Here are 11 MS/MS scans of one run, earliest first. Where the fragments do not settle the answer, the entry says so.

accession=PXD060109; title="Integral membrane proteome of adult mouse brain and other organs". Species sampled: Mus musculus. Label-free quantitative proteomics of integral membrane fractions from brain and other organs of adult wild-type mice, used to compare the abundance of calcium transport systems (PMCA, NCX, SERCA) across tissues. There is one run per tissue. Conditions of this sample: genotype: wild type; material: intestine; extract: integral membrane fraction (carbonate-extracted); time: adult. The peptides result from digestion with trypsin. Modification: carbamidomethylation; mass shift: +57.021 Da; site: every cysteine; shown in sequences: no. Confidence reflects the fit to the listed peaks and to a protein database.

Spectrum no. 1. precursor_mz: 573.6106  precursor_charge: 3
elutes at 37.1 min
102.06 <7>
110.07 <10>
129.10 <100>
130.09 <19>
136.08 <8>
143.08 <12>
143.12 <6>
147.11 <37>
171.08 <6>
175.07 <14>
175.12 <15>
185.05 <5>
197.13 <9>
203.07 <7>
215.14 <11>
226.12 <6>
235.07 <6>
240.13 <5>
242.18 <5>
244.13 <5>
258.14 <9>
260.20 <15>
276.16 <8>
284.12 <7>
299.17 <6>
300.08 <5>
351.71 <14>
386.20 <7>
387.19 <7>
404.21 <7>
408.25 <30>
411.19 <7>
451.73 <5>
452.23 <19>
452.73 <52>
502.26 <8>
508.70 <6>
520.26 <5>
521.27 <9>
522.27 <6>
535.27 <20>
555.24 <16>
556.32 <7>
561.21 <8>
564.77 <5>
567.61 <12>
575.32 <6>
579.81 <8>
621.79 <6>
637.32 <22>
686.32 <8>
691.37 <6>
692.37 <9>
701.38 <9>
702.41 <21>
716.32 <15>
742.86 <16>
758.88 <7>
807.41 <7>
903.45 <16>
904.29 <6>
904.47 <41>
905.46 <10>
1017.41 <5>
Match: DSDKDGNGDLKGIQEK
Conf.: 0.99
Explained intensity: 49%
Fragment matches:
102.06,immonium E
129.10,y1-H2O
130.09,y1-NH3
147.11,y1
175.07,a2
185.05,b2-H2O
203.07,b2
258.14,y2-H2O
276.16,y2
299.17,GIQ internal
300.08,b3-H2O
351.71,y6++
386.20,y3-H2O
387.19,y3-NH3
404.21,y3
408.25,y7++
535.27,y15+++
561.21,b5
567.61,parent-H2O+++
579.81,y11++
637.32,y12++
692.37,y13-H2O++
701.38,y13++
702.41,y6
758.88,y14++
1017.41,b10

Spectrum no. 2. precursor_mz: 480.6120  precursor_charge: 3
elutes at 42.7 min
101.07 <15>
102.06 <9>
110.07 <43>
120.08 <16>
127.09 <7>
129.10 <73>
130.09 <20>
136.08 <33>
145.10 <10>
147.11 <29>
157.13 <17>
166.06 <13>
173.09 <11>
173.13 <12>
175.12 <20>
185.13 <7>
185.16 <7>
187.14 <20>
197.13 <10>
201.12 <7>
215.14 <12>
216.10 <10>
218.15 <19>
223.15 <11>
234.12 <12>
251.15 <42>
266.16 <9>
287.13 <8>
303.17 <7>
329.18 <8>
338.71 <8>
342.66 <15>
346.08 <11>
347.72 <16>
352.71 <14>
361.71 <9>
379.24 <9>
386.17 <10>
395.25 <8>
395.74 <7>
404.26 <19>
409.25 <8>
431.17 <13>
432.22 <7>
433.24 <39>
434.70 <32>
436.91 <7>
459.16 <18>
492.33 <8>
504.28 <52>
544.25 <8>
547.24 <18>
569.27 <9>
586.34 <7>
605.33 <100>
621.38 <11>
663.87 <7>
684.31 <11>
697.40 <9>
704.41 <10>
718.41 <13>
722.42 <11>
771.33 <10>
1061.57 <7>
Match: LHKLETLTASQAK
Conf.: 0.99
Explained intensity: 63%
Fragment matches:
101.07,immonium Q
102.06,immonium E
110.07,immonium H
129.10,y1-H2O
130.09,y1-NH3
145.10,TA-CO internal
147.11,y1
173.09,TA internal
187.14,TL-CO internal
197.13,TL-H2O internal
201.12,y2-NH3
215.14,TL internal
216.10,SQ internal
218.15,y2
223.15,a2
251.15,b2
266.16,HK internal
287.13,ASQ internal
329.18,y3-NH3
352.71,b6-H2O++
361.71,b6++
379.24,b3
409.25,b7-H2O++
433.24,y4
492.33,b4
504.28,y5
586.34,y11-H2O++
605.33,y6
621.38,b5
663.87,y12++
704.41,b6-H2O
718.41,y7
722.42,b6

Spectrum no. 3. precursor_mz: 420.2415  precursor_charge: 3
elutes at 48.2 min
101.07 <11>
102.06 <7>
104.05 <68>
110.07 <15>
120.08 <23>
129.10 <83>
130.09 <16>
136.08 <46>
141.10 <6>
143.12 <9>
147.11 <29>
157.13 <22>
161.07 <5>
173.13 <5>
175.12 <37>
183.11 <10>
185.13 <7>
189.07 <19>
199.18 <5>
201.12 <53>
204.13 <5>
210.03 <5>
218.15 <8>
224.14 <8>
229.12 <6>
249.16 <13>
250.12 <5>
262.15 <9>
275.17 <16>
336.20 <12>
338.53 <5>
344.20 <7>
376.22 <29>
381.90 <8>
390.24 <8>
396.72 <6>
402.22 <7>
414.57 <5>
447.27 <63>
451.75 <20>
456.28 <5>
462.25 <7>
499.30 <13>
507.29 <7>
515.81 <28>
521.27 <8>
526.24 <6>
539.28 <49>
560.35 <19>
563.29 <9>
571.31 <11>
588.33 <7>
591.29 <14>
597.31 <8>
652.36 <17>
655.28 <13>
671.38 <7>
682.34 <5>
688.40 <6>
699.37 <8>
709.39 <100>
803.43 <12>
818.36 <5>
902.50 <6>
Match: DLKVDQLGSKR
Conf.: 0.99
Explained intensity: 33%
Fragment matches:
101.07,immonium Q
175.12,y1
201.12,a2
224.14,y4++
229.12,b2
336.20,y6-NH3++
344.20,y9+++
381.90,y10+++
390.24,y3
402.22,y7++
414.57,parent-NH3+++
447.27,y4
451.75,y8++
456.28,b4
507.29,y9-NH3++
515.81,y9++
560.35,y5
571.31,b5
671.38,y6-NH3
682.34,b6-NH3
688.40,y6
699.37,b6
803.43,y7
902.50,y8
Further peaks fit a co-eluting peptide: MGIYTGAK, charge 2, m/z 420.72; its peaks: y1 147.11, b2 189.07, y2 218.15, y3 275.17, y4 376.22, y5 539.28, y6 652.36, y7 709.39

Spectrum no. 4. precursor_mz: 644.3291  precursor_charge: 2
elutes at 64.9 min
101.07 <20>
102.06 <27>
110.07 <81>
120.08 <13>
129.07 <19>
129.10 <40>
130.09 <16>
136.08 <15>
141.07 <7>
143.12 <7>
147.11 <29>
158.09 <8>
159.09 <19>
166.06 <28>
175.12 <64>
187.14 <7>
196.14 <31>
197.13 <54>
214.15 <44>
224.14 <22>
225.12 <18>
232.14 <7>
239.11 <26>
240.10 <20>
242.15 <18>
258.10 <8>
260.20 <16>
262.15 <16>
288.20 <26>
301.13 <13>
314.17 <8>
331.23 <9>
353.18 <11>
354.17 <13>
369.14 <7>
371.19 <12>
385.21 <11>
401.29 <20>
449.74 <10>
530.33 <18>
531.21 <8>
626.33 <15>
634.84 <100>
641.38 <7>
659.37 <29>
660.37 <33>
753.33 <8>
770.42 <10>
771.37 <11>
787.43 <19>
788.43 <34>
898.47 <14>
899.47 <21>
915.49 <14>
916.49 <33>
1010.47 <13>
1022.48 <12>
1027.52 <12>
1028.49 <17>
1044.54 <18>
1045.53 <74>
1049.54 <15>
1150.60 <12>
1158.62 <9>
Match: HTMQTTAWALK
Conf.: 0.99
Explained intensity: 21%
Fragment matches:
101.07,immonium Q
110.07,immonium H
129.10,y1-H2O
130.09,y1-NH3
147.11,y1
159.09,immonium W
239.11,b2
260.20,y2
331.23,y3
753.33,b7-H2O
1049.54,y9
1150.60,y10
Further peaks fit a co-eluting peptide: QLEQQEEILR, charge 2, m/z 643.34; its peaks: y1 175.12, b2 242.15, y2 288.20, b3 371.19, y3 401.29, y4 530.33, y6 787.43, y7 915.49, y8 1044.54

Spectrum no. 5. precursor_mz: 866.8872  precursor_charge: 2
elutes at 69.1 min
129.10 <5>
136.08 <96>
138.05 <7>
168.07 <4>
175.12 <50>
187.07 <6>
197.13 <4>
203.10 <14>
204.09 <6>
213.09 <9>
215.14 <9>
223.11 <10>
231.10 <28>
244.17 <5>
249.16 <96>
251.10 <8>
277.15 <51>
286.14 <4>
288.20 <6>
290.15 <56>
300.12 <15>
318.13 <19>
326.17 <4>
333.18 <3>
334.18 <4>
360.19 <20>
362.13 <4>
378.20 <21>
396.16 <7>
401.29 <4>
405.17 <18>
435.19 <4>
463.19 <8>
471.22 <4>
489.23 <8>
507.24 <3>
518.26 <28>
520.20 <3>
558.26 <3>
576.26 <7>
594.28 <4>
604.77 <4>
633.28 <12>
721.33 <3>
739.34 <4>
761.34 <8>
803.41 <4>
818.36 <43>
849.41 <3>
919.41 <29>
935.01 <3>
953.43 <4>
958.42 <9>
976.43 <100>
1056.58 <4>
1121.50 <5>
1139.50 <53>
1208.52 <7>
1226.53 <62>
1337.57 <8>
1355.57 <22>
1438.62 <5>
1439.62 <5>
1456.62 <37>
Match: YLTESYGTGQDIDDR
Conf.: 0.99
Explained intensity: 88%
Fragment matches:
136.08,immonium Y
175.12,y1
197.13,LT-H2O internal
203.10,TE-CO internal
215.14,LT internal
223.11,SY-CO internal
231.10,TE internal
249.16,a2
251.10,SY internal
277.15,b2
290.15,y2
300.12,TES-H2O internal
318.13,TES internal
360.19,b3-H2O
378.20,b3
405.17,y3
489.23,b4-H2O
507.24,b4
518.26,y4
576.26,b5-H2O
594.28,b5
633.28,y5
761.34,y6
818.36,y7
919.41,y8
958.42,y9-H2O
976.43,y9
1139.50,y10
1208.52,y11-H2O
1226.53,y11
1337.57,y12-H2O
1355.57,y12
1438.62,y13-H2O
1439.62,y13-H2O M+1
1456.62,y13

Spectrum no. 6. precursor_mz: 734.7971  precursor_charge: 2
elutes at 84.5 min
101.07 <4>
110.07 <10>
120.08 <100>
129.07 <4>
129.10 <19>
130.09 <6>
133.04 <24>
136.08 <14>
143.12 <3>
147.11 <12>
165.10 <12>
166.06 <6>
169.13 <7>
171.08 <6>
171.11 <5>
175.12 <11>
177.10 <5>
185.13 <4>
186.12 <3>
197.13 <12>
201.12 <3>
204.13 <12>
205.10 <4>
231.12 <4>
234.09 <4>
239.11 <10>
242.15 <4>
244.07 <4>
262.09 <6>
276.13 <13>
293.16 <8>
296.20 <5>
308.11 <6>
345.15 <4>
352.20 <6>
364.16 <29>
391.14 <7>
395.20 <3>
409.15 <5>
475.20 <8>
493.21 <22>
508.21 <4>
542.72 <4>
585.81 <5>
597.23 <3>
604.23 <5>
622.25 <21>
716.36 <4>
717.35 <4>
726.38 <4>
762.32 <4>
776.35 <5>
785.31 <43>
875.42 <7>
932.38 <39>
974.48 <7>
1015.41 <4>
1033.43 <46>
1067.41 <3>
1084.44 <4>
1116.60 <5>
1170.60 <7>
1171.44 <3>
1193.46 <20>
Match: AGFCTFYEECGK
Conf.: 0.99
Explained intensity: 71%
Fragment matches:
101.07,a2
120.08,immonium F
129.07,b2
129.10,y1-H2O
130.09,y1-NH3
133.04,immonium C(cam)
136.08,immonium Y
147.11,y1
177.10,GF-CO internal
186.12,y2-H2O
204.13,y2
205.10,GF internal
234.09,CT-CO internal
244.07,CT-H2O internal
262.09,CT internal
276.13,b3
308.11,FC internal
364.16,y3
391.14,FCT-H2O internal
409.15,FCT internal
475.20,y4-H2O
493.21,y4
508.21,y8-H2O++
597.23,y9++
622.25,y5
785.31,y6
932.38,y7
1015.41,y8-H2O
1033.43,y8
1193.46,y9

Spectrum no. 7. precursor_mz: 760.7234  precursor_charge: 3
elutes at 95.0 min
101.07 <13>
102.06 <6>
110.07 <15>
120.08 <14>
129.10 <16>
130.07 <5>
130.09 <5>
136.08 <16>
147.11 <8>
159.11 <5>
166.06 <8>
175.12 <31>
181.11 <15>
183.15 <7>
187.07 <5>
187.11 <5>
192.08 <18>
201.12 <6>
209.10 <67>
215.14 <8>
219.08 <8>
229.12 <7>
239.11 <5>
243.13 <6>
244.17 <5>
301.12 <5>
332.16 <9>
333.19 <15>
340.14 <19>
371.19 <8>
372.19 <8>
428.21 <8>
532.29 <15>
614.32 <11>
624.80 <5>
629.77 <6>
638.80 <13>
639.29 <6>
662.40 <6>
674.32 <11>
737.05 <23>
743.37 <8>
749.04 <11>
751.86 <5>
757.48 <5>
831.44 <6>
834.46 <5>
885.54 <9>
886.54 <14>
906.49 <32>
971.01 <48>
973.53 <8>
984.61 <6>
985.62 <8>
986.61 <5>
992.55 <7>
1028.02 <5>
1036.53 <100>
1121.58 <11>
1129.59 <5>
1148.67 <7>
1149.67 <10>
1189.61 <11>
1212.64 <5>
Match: AHMEGSTVVRPLLHEFVSDR
Conf.: 0.90
Explained intensity: 50%
Fragment matches:
102.06,immonium E
110.07,immonium H
120.08,immonium F
159.11,VS-CO internal
175.12,y1
181.11,a2
187.07,EG internal
187.11,VS internal
201.12,TV internal
209.10,b2
340.14,b3
737.05,y19+++
834.46,y14++
906.49,y16++
971.01,y17++
1028.02,y18-NH3++
1036.53,y18++
1212.64,y10

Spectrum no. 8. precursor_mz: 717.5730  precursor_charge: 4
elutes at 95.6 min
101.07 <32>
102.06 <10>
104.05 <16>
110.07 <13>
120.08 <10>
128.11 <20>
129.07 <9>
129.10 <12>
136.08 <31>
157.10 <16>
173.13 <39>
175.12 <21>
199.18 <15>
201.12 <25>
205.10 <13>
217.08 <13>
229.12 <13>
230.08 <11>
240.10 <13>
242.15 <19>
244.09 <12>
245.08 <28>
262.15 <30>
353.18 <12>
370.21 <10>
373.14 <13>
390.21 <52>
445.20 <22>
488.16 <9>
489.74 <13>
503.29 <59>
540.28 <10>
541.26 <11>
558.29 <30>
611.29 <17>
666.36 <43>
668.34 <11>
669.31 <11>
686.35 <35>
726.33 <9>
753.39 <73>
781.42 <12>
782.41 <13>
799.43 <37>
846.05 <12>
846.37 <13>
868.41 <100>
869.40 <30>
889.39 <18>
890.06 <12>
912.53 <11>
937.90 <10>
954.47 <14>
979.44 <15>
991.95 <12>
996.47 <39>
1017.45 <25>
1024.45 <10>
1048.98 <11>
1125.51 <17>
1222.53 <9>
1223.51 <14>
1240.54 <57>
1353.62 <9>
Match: VTMDNFLTAHHEM[Oxidation]GHIQYDMAYAR
Conf.: 0.75
Other candidates: VTM[Oxidation]DNFLTAHHEMGHIQYDMAYAR (0.15)
Fragment matches, assuming the first:
101.07,immonium Q
102.06,immonium E
104.05,immonium M
110.07,immonium H
120.08,immonium F
136.08,immonium Y
173.13,a2
175.12,y1
201.12,b2
445.20,y7++
611.29,y5
726.33,y6
846.05,y21+++
889.39,y7
937.90,y15++
1017.45,y8
Further peaks fit a co-eluting peptide: TSQQLQLIDEQDSYIQSR, charge 3, m/z 718.02; its peaks: y2 262.15, y3 390.21, y4 503.29, b5 558.29, y5 666.36, b6 686.35, y6 753.39, b7 799.43, y7 868.41, y8 996.47, y9 1125.51, y10 1240.54, y11 1353.62

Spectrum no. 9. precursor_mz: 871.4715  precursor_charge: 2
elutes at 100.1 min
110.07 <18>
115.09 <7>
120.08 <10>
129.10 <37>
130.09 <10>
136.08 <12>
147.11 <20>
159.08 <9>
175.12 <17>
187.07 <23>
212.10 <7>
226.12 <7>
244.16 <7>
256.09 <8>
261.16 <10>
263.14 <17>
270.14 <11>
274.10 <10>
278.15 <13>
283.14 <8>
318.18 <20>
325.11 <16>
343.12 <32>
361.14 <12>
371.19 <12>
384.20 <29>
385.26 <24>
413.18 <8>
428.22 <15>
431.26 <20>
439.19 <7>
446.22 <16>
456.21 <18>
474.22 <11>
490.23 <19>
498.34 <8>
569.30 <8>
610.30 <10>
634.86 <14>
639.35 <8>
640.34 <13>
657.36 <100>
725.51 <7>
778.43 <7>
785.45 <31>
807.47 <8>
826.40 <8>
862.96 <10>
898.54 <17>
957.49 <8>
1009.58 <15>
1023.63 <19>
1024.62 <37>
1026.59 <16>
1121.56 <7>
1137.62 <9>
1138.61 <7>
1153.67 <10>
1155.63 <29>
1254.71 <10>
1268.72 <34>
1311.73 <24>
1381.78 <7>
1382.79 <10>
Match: GESSILEQLKPELGNK
Conf.: 0.99
Explained intensity: 60%
Fragment matches:
129.10,y1-H2O
130.09,y1-NH3
147.11,y1
159.08,a2
187.07,b2
256.09,b3-H2O
261.16,y2
274.10,b3
318.18,y3
343.12,b4-H2O
361.14,b4
371.19,LEQ internal
431.26,y4
446.22,a5
456.21,b5-H2O
474.22,b5
569.30,b6-H2O
634.86,y11++
639.35,y6-H2O
640.34,y6-NH3
657.36,y6
778.43,y14++
785.45,y7
826.40,b8-H2O
862.96,parent-NH3++
898.54,y8
957.49,b9
1009.58,y9-NH3
1026.59,y9
1137.62,y10-H2O
1138.61,y10-NH3
1155.63,y10
1268.72,y11

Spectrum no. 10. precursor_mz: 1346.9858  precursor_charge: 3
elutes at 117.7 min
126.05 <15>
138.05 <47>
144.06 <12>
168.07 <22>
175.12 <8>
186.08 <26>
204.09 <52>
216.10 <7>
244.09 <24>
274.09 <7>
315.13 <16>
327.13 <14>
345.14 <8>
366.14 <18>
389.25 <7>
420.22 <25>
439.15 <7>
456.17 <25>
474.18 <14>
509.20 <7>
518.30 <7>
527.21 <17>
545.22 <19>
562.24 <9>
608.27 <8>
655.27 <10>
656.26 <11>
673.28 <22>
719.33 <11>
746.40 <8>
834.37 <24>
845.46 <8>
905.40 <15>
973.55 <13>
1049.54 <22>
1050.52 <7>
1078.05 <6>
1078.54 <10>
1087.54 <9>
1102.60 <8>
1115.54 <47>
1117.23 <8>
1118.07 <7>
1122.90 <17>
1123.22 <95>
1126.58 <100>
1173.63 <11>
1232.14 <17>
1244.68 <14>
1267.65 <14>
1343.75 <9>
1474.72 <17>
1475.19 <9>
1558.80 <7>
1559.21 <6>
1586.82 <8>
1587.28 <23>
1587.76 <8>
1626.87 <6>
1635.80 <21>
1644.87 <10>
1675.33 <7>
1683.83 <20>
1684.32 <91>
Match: ETNEAQPPGPAPSDDAPLPGPGPSDVSDVAAEKVEVELTR
Conf.: 0.90
Explained intensity: 38%
Fragment matches:
175.12,y1
315.13,NEA internal
327.13,b3-H2O
345.14,b3
389.25,y3
420.22,PPGPA internal
456.17,b4-H2O
474.18,b4
518.30,y4
527.21,b5-H2O
545.22,b5
655.27,b6-H2O
656.26,b6-NH3
673.28,b6
746.40,y6
845.46,y7
1049.54,y20++
1078.05,y21++
1078.54,y21++ M+1
1102.60,y9
1118.07,y22-NH3++
1126.58,y22++
1173.63,y10
1244.68,y11
1343.75,y12
1626.87,y15-H2O
1644.87,y15
1675.33,y34-NH3++
1683.83,y34++

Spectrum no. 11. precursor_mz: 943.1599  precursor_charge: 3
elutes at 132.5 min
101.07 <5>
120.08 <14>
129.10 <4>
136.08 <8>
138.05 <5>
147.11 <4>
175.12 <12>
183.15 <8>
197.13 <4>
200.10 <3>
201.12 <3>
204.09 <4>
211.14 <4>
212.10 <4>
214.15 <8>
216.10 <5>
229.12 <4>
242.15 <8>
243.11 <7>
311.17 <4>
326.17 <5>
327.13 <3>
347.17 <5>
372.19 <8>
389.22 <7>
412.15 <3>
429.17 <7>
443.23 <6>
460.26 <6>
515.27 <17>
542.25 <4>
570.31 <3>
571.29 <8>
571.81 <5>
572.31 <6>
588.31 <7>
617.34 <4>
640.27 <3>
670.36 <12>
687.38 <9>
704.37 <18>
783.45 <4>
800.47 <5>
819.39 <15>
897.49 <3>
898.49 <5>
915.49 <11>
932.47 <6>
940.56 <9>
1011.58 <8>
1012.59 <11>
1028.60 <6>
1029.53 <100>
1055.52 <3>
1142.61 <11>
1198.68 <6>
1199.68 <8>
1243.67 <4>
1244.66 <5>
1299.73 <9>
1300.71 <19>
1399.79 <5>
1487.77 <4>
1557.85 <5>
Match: QLFAQVLDINQADAGTLPLDSSQQVR
Conf.: 0.99
Explained intensity: 71%
Fragment matches:
101.07,a1
120.08,immonium F
175.12,y1
183.15,LP-CO internal
200.10,AQ internal
201.12,LD-CO internal
211.14,LP internal
214.15,a2
216.10,SQ internal
229.12,LD internal
242.15,b2
243.11,NQ internal
326.17,PLD internal
347.17,FAQ internal
372.19,b3-NH3
389.22,b3
429.17,NQAD internal
443.23,b4-NH3
460.26,b4
515.27,y9++
570.31,b5-H2O
571.29,b5-NH3
571.81,y10++
588.31,b5
617.34,y5
670.36,b6-NH3
687.38,b6
704.37,y6
783.45,b7-NH3
800.47,b7
819.39,y7
897.49,b8-H2O
915.49,b8
932.47,y8
1029.53,y9
1142.61,b10
1243.67,y11
1244.66,y11 M+1